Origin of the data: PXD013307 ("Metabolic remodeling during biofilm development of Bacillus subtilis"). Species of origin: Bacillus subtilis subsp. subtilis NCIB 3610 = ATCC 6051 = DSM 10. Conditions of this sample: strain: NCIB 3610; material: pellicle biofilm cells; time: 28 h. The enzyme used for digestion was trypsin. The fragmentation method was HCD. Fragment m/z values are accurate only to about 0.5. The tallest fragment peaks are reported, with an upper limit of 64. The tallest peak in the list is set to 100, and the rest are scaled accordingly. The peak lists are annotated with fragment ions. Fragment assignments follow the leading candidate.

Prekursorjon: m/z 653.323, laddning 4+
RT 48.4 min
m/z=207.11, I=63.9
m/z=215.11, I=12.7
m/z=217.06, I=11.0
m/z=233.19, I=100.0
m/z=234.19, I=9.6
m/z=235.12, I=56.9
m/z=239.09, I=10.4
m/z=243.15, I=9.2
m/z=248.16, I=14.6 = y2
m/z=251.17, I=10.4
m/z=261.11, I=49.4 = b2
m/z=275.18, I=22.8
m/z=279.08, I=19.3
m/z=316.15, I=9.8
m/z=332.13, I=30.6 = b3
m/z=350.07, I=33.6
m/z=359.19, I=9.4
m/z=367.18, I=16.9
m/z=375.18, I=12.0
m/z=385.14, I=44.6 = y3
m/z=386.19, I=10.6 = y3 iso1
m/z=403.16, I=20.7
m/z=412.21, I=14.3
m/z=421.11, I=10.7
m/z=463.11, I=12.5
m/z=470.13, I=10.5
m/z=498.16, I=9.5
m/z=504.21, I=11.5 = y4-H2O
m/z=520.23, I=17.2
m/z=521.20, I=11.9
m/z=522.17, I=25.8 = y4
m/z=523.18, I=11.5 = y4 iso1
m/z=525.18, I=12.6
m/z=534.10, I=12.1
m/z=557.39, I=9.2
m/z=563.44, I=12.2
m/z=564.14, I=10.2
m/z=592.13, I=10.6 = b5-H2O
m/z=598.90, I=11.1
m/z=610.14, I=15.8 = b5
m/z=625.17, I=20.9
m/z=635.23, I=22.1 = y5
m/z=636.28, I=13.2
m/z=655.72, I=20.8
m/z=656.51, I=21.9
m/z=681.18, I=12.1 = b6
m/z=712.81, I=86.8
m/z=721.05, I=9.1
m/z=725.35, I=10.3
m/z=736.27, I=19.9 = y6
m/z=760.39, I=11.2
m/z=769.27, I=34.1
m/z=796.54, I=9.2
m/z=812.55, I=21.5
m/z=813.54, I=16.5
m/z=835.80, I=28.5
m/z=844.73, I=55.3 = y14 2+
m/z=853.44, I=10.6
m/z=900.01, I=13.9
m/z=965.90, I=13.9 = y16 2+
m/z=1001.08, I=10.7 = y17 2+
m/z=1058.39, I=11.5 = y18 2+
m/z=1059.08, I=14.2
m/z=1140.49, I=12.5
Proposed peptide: PYAYDALEPHIDKETMTIHHTK (firm)
Mods: none
Molecular formula: C117H176N30O36S
Share of listed intensity explained: 28%
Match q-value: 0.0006
Protein: Superoxide dismutase [Mn] (sodA, P54375)
Taxon: Bacillus subtilis
Termini: one end was not made by the enzyme
Order not shown by the fragments: P1-Y2, L7-E8, P9-M16, T21-K22